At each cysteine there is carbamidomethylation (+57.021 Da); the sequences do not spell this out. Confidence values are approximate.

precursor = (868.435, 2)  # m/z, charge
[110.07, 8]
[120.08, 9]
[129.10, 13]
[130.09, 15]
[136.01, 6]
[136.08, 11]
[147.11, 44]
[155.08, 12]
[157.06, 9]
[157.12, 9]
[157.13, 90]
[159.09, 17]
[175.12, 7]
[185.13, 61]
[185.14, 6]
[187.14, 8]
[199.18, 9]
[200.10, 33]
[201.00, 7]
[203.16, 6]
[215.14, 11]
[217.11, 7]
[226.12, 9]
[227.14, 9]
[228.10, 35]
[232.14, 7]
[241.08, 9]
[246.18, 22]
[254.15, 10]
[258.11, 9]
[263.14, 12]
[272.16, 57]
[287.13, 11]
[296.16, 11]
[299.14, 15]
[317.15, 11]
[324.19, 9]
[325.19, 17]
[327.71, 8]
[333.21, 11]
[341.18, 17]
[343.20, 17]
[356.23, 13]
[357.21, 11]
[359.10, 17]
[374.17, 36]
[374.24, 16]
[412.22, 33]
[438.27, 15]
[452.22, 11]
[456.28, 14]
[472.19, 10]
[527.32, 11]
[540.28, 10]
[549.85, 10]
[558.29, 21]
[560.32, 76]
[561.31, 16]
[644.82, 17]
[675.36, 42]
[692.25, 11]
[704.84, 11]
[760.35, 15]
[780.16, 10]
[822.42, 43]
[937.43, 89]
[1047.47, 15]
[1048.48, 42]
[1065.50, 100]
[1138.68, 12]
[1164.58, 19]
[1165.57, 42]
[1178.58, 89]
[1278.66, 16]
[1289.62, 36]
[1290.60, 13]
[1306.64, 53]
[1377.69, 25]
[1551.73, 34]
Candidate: AISSAQLQDFDWQVK, 0.99
PTMs: none | Chemical formula: C78H118N20O25 | Share of listed intensity explained: 65% | Backbone bonds with an ion: 12 of 14 | Neutral mass: 1734.855 Da | Order not shown by the fragments: A1-I2, F10-D11
Ions assigned: 120.08 (imm. F), 129.10 (y1-H2O+), 130.09 (y1-NH3+), 147.11 (y1+), 157.13 (a2+), 159.09 (imm. W), 185.13 (b2+), 200.10 (internal-AQ), 246.18 (y2+), 254.15 (b3-H2O+), 272.16 (b3+), 287.13 (internal-SAQ), 341.18 (b4-H2O+), 356.23 (y3-H2O+), 357.21 (y3-NH3+), 374.17 (internal-SSAQ), 374.24 (y3+), 412.22 (b5-H2O+), 540.28 (b6-H2O+), 558.29 (b6+), 560.32 (y4+), 644.82 (y10-H2O++), 822.42 (y6+), 937.43 (y7+), 1048.48 (y8-NH3+), 1065.50 (y8+), 1178.58 (y9+), 1289.62 (y10-NH3+), 1306.64 (y10+), 1377.69 (y11+), 1551.73 (y13+)

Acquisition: Organism(s): Homo sapiens. How were the ions fragmented? By HCD.